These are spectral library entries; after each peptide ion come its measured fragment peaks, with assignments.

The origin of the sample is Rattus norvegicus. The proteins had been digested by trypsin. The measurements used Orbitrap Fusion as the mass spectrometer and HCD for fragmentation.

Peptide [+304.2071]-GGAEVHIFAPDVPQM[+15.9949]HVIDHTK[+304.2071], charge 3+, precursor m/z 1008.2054
> 173.501|2388
> 175.119|635
> 213.087|936 <PD internal>
> 226.118|829 <PQ internal>
> 230.170|1945
> 232.177|742
> 233.180|1124
> 251.150|593 <HI internal>
> 305.214|2043 <tag ion>
> 348.257|569
> 350.219|635 <VHI internal>
> 362.236|573 <b1>
> 373.154|908 <PQM[+15.9949] internal>
> 388.288|587
> 404.283|614
> 414.238|794
> 428.235|10000 <b6²⁺>
> 451.319|3333 <y1>
> 470.781|562
> 484.777|5024 <b7²⁺>
> 490.294|1037 <b3>
> 552.367|2805 <y2>
> 558.311|3005 <b8²⁺>
> 568.327|663 <y7-H2O²⁺>
> 577.335|861 <y7²⁺>
> 593.830|3538 <b9²⁺>
> 618.853|640
> 619.336|5435 <b4>
> 671.414|590 <y3-H2O>
> 689.425|4163 <y3>
> 690.407|875 <a5>
> 696.387|786
> 699.869|997 <b11²⁺>
> 717.402|598
> 718.404|8384 <b5>
> 731.408|2250 <y10-CH4SO²⁺>
> 749.403|556 <b12²⁺>
> 763.409|1153 <y10²⁺>
> 763.910|1282 <y10²⁺ isotope>
> 780.943|728
> 804.452|1792 <y4>
> 807.473|608
> 813.443|1030
> 827.468|1641 <a6>
> 841.916|1194
> 855.463|5820 <b6>
> 880.501|808
> 886.918|1017
> 886.982|883
> 913.035|623
> 917.535|2883 <y5>
> 940.551|581 <a7>
> 960.505|608
> 968.546|2202 <b7>
> 986.873|699 <prec-CH4SO³⁺>
> 990.528|928
> 1016.604|953 <y6>
> 1115.613|2035 <b8>
> 1153.663|947 <y7>
> 1186.651|2030 <b9>
> 1398.734|1393 <b11>
> 1462.808|746
> 1498.807|574
> 1773.959|726
Probability correct: 99%

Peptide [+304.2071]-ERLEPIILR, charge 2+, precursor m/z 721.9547
> 158.092|530 <y1-NH3>
> 159.092|784
> 171.076|488
> 173.497|840
> 173.502|1647
> 175.119|6780 <y1>
> 211.144|607 <PI internal>
> 230.170|1593
> 233.180|543
> 253.093|957
> 258.108|666
> 271.176|602 <y2-NH3>
> 286.672|534
> 305.214|2579 <tag ion>
> 323.225|829
> 324.130|532
> 331.196|779
> 388.288|727
> 395.225|675
> 406.262|1320 <a1>
> 416.746|737 <b4²⁺>
> 434.257|1527 <b1>
> 451.320|2974
> 459.746|572
> 465.272|628 <b5²⁺>
> 475.284|1449
> 493.294|3290
> 505.329|1312 <y8²⁺>
> 507.817|1154
> 521.815|1599 <b6²⁺>
> 564.359|596
> 578.356|2189 <b7²⁺>
> 588.379|1454
> 590.359|862 <b2>
> 611.424|3019 <y5>
> 633.389|758
> 634.899|1164 <b8²⁺>
> 643.904|607
> 661.384|2946
> 682.873|651
> 686.417|514 <b3-NH3>
> 691.938|1780
> 700.944|1300
> 713.441|10000 <prec-NH3²⁺>
> 781.372|786
> 784.500|1907
> 789.442|1433
> 804.489|610 <a4>
> 815.458|1216 <b4-NH3>
> 832.485|1360 <b4>
> 853.551|769 <y7>
> 880.440|522
> 1014.627|495 <a6>
> 1025.593|518 <b6-NH3>
> 1042.621|753 <b6>
> 1127.709|1148 <a7>
> 1155.705|825 <b7>
> 1222.729|517
> 1240.793|2321 <a8>
> 1265.736|1117
> 1268.752|647
> 1268.783|523 <b8>
> 1270.755|1224
> 1286.795|671
Probability correct: 98%

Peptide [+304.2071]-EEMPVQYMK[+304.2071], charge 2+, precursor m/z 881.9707
> 135.794|484
> 136.076|1298 <immonium Y>
> 169.134|814 <PV-CO internal>
> 173.497|2083
> 173.502|3025
> 175.119|1434
> 197.128|640 <PV internal>
> 199.107|499
> 207.333|538
> 230.170|6356
> 232.177|679
> 233.180|1959
> 258.145|535
> 288.204|569
> 305.215|4574 <tag ion>
> 322.241|500
> 323.225|1084
> 325.187|2266 <PVQ internal>
> 326.449|534
> 342.130|1081
> 348.256|804
> 350.175|509
> 376.288|526
> 388.288|811
> 406.262|1215 <a1>
> 407.832|495
> 418.299|1042
> 428.240|737
> 434.257|3606 <b1>
> 451.320|7561 <y1>
> 488.250|757 <PVQY internal>
> 520.850|533
> 523.012|616
> 535.305|2502 <y6²⁺>
> 558.114|524
> 563.300|10000 <b2>
> 582.361|3885 <y2>
> 622.997|582
> 665.571|570
> 666.345|2376 <a3>
> 686.320|639
> 694.340|9322 <b3>
> 721.437|835
> 745.424|5061 <y3>
> 791.388|850 <b4>
> 791.424|935
> 849.946|1695
> 856.453|893 <y4-NH3>
> 862.466|1463 <a5>
> 873.482|3299 <y4>
> 890.461|2433 <b5>
> 904.501|674
> 905.511|1128
> 990.526|589 <a6>
> 1003.574|763
> 1018.520|3552 <b6>
> 1069.603|4715 <y6>
> 1137.597|575
> 1181.579|1714 <b7>
> 1239.160|581
> 1503.614|691
> 1602.804|1325
> 1606.811|1186
> 1607.815|2513
Probability correct: 99%

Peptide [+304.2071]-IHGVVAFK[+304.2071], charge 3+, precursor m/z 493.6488
> 120.081|617 <immonium F>
> 143.118|132
> 173.498|187
> 191.118|176
> 195.088|309 <HG internal>
> 230.170|461
> 232.177|112
> 233.180|164
> 256.165|120 <GVV internal>
> 256.187|173
> 264.185|1184
> 266.161|141
> 277.681|198
> 278.182|6992 <b2²⁺>
> 292.696|803
> 294.156|158 <HGV internal>
> 299.698|141 <y2²⁺>
> 304.231|102
> 305.214|955 <tag ion>
> 306.192|298
> 306.693|10000 <b3²⁺>
> 322.241|101
> 323.225|369
> 342.230|3057
> 356.227|1672 <b4²⁺>
> 388.288|227
> 390.303|942 <a1>
> 391.764|215
> 405.761|312 <b5²⁺>
> 417.296|173
> 418.298|4060 <b1>
> 450.317|104
> 451.320|2476 <y1>
> 503.351|128
> 527.362|183 <a2>
> 555.357|585 <b2>
> 564.404|127
> 598.388|1779 <y2>
> 612.378|1482 <b3>
> 669.425|1510 <y3>
> 683.452|184 <a4>
> 711.447|320 <b4>
> 768.493|455 <y4>
Probability correct: 99%

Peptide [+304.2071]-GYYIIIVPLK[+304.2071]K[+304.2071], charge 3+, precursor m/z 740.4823
> 120.081|1252
> 136.076|2563 <immonium Y>
> 143.118|743
> 159.092|1047
> 173.496|815
> 173.501|4502
> 175.119|1156
> 199.180|673 <II-CO internal>
> 227.175|850 <II internal>
> 230.170|4870
> 232.177|1002
> 233.180|1583
> 303.134|622
> 305.214|4229 <tag ion>
> 323.225|858
> 362.236|1981 <b1>
> 388.288|1530
> 391.224|892
> 401.227|916
> 404.283|1077
> 426.744|710
> 427.745|722
> 434.257|667
> 451.320|6870 <y1>
> 489.335|684
> 497.305|1087 <a2>
> 508.341|3312
> 525.299|4739 <b2>
> 547.383|4581 <y4²⁺>
> 574.388|733
> 596.917|1065 <y5²⁺>
> 607.410|1474
> 618.378|1687
> 643.445|913 <PLK[+304.2071] internal>
> 660.368|1594 <a3>
> 688.362|8917 <b3>
> 773.451|1434 <a4>
> 781.441|831
> 801.446|10000 <b4>
> 852.477|951
> 853.479|1341
> 864.595|978
> 883.622|1031 <y2>
> 886.532|714 <a5>
> 914.530|7715 <b5>
> 932.624|669
> 933.623|2140
> 934.625|2387
> 936.632|1052
> 937.638|1549
> 938.641|2909
> 996.706|711 <y3>
> 1027.614|3211 <b6>
> 1030.152|773
> 1030.652|1434
> 1032.162|846
> 1032.661|1465
> 1069.531|703
> 1070.534|958
> 1093.758|7285 <y4>
> 1126.682|1481 <b7>
> 1127.686|1511 <b7 isotope>
> 1192.828|1643 <y5>
> 1305.911|1044 <y6>
Probability correct: 99%

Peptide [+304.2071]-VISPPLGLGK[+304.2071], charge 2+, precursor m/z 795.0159
> 120.081|875
> 136.076|588
> 167.093|662
> 173.150|453
> 173.496|511
> 173.501|2969
> 175.119|1565
> 183.149|477
> 230.170|2683
> 232.177|765
> 233.180|1265
> 263.139|1361
> 276.216|620
> 305.214|4141 <tag ion>
> 323.225|649
> 348.257|489
> 354.213|770
> 371.240|499
> 376.288|2240 <a1>
> 404.283|4438 <b1>
> 418.298|862
> 419.258|3289
> 420.242|966
> 451.320|3645 <y1>
> 493.322|873 <y7²⁺>
> 504.347|747
> 508.341|1588 <y2>
> 517.367|2101 <b2>
> 522.357|2153
> 532.342|3540
> 533.326|614
> 586.388|719 <b3-H2O>
> 603.414|671 <y3-H2O>
> 604.363|2264
> 604.399|2747 <b3>
> 631.410|6602
> 634.373|617
> 635.441|1030
> 650.398|4861
> 678.447|1212 <y4>
> 688.882|505
> 691.457|611
> 714.397|1049
> 717.447|2455
> 721.377|569
> 738.494|10000
> 830.528|825
> 841.547|919
> 845.578|6831
> 855.456|474
> 856.463|613
> 888.583|925 <y6>
> 944.646|956
> 954.631|806
> 985.636|3962 <y7>
> 1002.528|525
> 1064.572|809
> 1072.668|1005 <y8>
> 1131.573|454
> 1315.844|1028
> 1319.857|657
> 1320.863|737
> 1321.862|1040
> 1428.893|1024
Probability correct: 99%